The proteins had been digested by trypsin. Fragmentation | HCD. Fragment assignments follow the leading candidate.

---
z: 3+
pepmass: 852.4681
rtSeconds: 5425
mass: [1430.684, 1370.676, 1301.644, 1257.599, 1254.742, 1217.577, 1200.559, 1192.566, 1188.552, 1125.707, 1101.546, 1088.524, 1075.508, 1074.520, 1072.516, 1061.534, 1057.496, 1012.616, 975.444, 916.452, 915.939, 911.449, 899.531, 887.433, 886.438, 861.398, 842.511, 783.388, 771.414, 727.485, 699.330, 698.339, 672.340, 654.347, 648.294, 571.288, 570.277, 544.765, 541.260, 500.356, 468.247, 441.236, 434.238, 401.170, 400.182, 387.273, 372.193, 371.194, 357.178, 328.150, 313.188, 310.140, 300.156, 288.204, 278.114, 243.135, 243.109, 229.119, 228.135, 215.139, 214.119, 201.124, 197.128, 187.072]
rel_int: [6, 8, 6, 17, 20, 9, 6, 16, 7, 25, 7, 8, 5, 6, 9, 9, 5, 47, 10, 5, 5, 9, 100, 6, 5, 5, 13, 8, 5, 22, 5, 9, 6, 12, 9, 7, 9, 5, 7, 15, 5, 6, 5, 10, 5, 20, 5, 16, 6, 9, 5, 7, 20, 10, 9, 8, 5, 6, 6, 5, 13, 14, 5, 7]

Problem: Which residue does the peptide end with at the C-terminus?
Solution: Arginine, i.e. R.

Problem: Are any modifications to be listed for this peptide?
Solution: Nope.

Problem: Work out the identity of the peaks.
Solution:
mz,ion
288.204,y2 +IR
387.273,y3 +V
500.356,y4 +I
727.485,y6 +NL
842.511,y7 +D
899.531,y8 +G
1012.616,y9 +L
1125.707,y10 +I
1254.742,y11 +E
214.119,b2 +VN
541.260,b5 +PTE
654.347,b6 +L
783.388,b7 +E
911.449,b8 +Q
1074.520,b9 +Y
1188.552,b10 +N
1301.644,b11 +I
1430.684,b12 +E
215.139,int. EL-CO
228.135,int. NI
243.135,int. EL
278.114,int. YN
310.140,int. PTE-H2O
328.150,int. PTE
357.178,int. NIE
371.194,int. LEQ
400.182,int. LGDN
441.236,int. PTEL
570.277,int. PTELE
698.339,int. PTELEQ

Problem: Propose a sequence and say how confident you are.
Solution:
1) VNPTELEQYNIEILGDNLIVIR [99%]

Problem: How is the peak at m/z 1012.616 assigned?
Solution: m/z 1012.616 is y9: the last 9 residues (LGDNLIVIR), charge 1+.

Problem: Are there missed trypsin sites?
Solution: No site was missed.